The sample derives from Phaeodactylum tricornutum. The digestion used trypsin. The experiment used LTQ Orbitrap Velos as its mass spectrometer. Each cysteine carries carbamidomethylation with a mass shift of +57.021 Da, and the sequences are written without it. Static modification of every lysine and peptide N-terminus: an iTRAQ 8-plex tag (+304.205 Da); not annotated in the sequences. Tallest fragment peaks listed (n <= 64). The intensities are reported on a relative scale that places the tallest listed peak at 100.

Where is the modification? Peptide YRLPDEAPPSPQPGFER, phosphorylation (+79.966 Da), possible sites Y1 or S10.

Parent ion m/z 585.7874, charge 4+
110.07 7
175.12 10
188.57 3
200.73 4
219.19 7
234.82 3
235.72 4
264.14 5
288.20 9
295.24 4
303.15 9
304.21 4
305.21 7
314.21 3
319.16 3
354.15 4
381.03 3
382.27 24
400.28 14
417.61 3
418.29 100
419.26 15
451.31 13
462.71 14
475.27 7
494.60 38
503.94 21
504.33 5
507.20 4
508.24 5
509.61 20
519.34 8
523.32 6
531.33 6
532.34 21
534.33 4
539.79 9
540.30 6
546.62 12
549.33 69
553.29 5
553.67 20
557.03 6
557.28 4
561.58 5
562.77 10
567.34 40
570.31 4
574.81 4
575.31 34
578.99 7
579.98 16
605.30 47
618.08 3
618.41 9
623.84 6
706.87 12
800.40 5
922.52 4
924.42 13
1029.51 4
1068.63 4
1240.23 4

Looking at b5^2 at 475.27, b6^2 at 539.79 and b7^2 at 575.31, the match is with S10, not with Y1. The site turns out to be S10: YRLPDEAPPS(+79.97)PQPGFER.

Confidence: confident
Fragment ions: 175.12: y1, 508.24: y4, 605.30: y5, 303.15: y5^2, 475.27: b5^2, 539.79: b6^2, 575.31: b7^2, 623.84: b8^2, 706.87: b10-98^2, 305.21: tag ion